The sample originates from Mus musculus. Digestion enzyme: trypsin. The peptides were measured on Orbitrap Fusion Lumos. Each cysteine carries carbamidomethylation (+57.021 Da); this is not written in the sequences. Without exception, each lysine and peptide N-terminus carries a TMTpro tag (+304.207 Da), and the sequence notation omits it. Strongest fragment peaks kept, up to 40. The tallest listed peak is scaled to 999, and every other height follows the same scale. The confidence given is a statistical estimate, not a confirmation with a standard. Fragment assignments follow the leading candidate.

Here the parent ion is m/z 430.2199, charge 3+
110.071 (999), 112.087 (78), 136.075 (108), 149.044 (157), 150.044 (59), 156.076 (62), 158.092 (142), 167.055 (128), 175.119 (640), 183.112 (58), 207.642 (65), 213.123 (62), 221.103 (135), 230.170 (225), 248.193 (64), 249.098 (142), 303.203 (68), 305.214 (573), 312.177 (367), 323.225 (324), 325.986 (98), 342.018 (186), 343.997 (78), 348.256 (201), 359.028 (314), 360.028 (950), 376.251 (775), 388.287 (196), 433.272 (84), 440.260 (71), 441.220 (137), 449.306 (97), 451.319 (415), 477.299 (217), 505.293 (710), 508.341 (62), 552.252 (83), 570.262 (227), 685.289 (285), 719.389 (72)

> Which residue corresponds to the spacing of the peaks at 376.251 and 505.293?
Delta = 129.042; match: glutamate (E) (residue mass 129.043).

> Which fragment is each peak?
y1 at 175.12; y2 at 312.18; y3 at 441.22; y4 at 570.26; y5 at 685.29; b1 at 376.25; b2 at 505.29; b4 at 719.39; y1-NH3 at 158.09; y4-H2O at 552.25; a1 at 348.26; a2 at 477.30; immonium H at 110.07; immonium R-NH3 at 112.09; tag ion at 305.21

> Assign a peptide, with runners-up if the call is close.
AEVDEEHR (confidence 99%)

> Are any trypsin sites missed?
No.

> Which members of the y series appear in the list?
y1, y2, y3, y4 and y5.

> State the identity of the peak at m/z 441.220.
Peak m/z 441.220 -> y3: the last 3 residues (EHR), charge 1+.